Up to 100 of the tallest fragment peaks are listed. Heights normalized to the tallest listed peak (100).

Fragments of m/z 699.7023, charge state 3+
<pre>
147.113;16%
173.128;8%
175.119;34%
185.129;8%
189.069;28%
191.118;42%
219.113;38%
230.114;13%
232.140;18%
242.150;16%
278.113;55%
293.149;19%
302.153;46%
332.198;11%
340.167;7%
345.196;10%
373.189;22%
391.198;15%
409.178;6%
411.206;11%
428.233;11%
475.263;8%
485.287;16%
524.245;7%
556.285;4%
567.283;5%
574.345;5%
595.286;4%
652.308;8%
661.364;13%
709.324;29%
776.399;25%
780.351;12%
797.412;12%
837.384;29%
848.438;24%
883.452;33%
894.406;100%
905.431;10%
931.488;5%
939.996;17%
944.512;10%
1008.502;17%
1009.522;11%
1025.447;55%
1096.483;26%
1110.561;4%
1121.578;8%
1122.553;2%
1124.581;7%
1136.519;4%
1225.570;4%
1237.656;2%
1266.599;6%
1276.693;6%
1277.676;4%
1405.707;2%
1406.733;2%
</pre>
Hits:
* AFIATSTEGTDKGIMLNTVK (prob. 90%)
Mods: none
Calculated monoisotopic mass: 2096.0824 Da
Mass error: +1.3 ppm
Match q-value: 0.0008
Order taken from the database: A1-F2, A4-T5, S6-E8, G9-V19
Annotated peaks:
m/z 147.113: y1
m/z 191.118: a2
m/z 219.113: b2
m/z 332.198: b3
m/z 797.412: y15++
m/z 883.452: y17++
m/z 931.488: y18-NH3++
m/z 939.996: y18++
m/z 1276.693: y12

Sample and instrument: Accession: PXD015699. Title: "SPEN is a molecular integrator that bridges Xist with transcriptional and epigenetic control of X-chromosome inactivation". Species of origin: Mus musculus. Protease: trypsin. Precursors were fragmented using HCD; instrument: Q Exactive HF-X.